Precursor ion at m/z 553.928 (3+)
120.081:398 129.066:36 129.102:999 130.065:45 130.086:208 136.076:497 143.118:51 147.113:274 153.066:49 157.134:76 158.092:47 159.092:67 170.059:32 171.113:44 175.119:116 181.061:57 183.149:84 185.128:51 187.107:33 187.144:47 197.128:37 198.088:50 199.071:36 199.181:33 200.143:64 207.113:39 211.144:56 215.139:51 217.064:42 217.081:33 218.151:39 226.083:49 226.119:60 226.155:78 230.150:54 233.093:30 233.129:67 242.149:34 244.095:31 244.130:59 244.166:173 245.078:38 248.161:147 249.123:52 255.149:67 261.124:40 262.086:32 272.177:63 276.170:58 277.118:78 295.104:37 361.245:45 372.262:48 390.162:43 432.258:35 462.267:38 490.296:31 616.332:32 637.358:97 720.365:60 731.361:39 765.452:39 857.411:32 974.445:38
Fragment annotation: 147.113 -> y1 +K, 248.161 -> y2 +T, 361.245 -> y3 +I, 637.358 -> y5 +FE, 765.452 -> y6 +K, 262.086 -> b2 +M(ox)N, 129.102 -> y1-H2O, 130.086 -> y1-NH3, 230.150 -> y2-H2O, 198.088 -> b2-CH4SO, 120.081 -> imm(F)
Proposed peptides:
1. M(ox)NNQDEFKFEITK	0.99
Formula: C72H110N18O25S; Monoisotopic mass: 1658.7610 Da; Share of listed intensity explained: 43%; Bond coverage: 6 of 12; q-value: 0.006; Protein match: Transcriptional coactivator p15 (PC4) C-terminal domain-containing protein (TDE_2571, Q73K20); Observed mass: 1658.762 Da; Residues whose order the peaks leave open: M1-N2, N3-F7, F9-E10

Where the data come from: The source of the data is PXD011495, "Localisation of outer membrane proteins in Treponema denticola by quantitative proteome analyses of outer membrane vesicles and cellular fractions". Sample species: Treponema denticola ATCC 35405. Sample conditions: strain: ATCC 35405. Protein digestion was performed with trypsin. Which instrument? Q Exactive.